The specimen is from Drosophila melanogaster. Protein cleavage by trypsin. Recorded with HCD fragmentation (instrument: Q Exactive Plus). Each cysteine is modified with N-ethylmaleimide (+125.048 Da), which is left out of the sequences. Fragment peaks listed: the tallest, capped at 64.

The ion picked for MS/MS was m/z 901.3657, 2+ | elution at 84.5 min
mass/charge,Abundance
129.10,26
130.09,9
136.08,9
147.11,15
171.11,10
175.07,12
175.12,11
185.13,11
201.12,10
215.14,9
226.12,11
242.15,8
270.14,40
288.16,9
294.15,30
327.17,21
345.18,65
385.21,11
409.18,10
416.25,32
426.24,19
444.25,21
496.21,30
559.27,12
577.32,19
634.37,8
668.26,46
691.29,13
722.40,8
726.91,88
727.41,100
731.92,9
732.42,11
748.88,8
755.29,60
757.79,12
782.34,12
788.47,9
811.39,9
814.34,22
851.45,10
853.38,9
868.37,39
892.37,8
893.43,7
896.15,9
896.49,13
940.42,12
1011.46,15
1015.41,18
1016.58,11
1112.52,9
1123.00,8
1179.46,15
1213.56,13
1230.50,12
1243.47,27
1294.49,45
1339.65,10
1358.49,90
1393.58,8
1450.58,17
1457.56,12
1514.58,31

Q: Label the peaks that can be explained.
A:
129.10 y1-H2O+
130.09 y1-NH3+
147.11 y1+
171.11 int. LG
175.07 b2+
201.12 int. SL
270.14 b3-H2O+
288.16 b3+
294.15 y2+
327.17 b4-H2O+
345.18 b4+
385.21 int. LGVD
409.18 y3+
416.25 a5+
426.24 b5-H2O+
444.25 b5+
496.21 y4+
559.27 b6+
668.26 y6+
691.29 y7-CH4SO+
755.29 y7+
757.79 y13++
782.34 y14-CH4SO++
814.34 y14++
868.37 y8+
892.37 prec-H2O++
1015.41 y9+
1179.46 y10-CH4SO+
1243.47 y10+
1294.49 y11-CH4SO+
1358.49 y11+
1450.58 y13-CH4SO+
1457.56 y12+
1514.58 y13+

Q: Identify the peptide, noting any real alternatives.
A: SSLGVDCM(ox)LSGDSDM(ox)K
Conf.: 0.90
Other contenders: none in contention